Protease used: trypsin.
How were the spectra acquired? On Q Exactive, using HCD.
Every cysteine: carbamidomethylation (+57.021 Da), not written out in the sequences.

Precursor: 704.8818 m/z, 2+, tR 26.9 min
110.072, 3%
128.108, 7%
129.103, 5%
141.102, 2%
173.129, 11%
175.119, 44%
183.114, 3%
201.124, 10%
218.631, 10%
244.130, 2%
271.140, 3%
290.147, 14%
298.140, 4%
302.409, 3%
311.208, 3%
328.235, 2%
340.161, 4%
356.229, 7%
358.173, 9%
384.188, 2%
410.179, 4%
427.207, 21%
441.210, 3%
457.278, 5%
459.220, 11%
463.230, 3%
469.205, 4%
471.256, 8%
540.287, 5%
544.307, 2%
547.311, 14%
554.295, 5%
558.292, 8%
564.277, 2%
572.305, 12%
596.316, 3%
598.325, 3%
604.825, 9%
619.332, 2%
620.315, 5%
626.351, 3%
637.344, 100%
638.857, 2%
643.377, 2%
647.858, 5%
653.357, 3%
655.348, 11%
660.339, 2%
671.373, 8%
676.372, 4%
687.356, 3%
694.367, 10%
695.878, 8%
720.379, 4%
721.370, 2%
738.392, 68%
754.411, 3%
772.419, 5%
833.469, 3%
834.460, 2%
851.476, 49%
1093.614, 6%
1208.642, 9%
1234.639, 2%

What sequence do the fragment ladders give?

The precursor m/z of 704.8818 at charge 2+ translates to a neutral mass of 1407.749 Da.

The y series goes from the C-terminus, and its starting value is water plus a proton (19.018):
y1 175.119: +156.101 = R
y2 290.147: +115.028 = D
y3 427.207: +137.060 = H
y4 540.287: +113.080 = L/I
y5 637.344: +97.057 = P
y6 738.392: +101.048 = T
y7 851.476: +113.084 = L/I
y(n) 1093.614: +242.138 = a gap consistent with E + L/I, or K + N
y(n) 1208.642: +115.028 = D
Remaining mass between the last y ion and MH+: 200.11 = a gap consistent with L/I + S, or T + V

b series from the N-terminal end, starting value H+ (1.007):
b2 201.124: +200.117 = a gap consistent with L/I + S, or T + V
b(n) 558.292: +357.168 = an open gap
b(n) 671.373: +113.081 = L/I
b(n) 772.419: +101.046 = T
b(n) 1234.639: +462.220 = an open gap
Delta (MH+ - H2O - last b): 156.11 = R

That gives {200.117}D{242.138}LTPLHDR; these steps do not settle the rest. Any L could be I.

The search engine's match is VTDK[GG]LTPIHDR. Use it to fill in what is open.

200.117 Da is VT, whose residues add up to 200.116.
242.138 Da is K[GG], whose residues add up to 242.138.
Its calculated mass is 1407.747 Da, and the precursor gives 1407.749.

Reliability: 0.99
Explained peaks: 175.119 y1 +R; 290.147 y2 +D; 427.207 y3 +H; 540.287 y4 +I; 637.344 y5 +P; 738.392 y6 +T; 851.476 y7 +L; 1093.614 y8 +K[GG]; 547.311 y8²⁺; 1208.642 y9 +D; 604.825 y9²⁺; 655.348 y10²⁺ +T; 201.124 b2 +VT; 558.292 b4 +DK[GG]; 671.373 b5 +L; 772.419 b6 +T; 1234.639 b10; 410.179 y3-NH3; 619.332 y5-H2O; 620.315 y5-NH3; 720.379 y6-H2O; 721.370 y6-NH3; 833.469 y7-H2O; 596.316 y9-NH3²⁺; 183.114 b2-H2O; 298.140 b3-H2O; 653.357 b5-H2O; 754.411 b6-H2O; 173.129 a2; 643.377 a5; 695.878 prec-H2O²⁺; 328.235 int. K[GG]L-CO; 356.229 int. K[GG]L; 358.173 int. DK[GG]; 441.210 int. TDK[GG]-H2O; 457.278 int. K[GG]LT; 459.220 int. TDK[GG]; 463.230 int. PIHD; 471.256 int. DK[GG]L; 572.305 int. TDK[GG]L; 110.072 imm H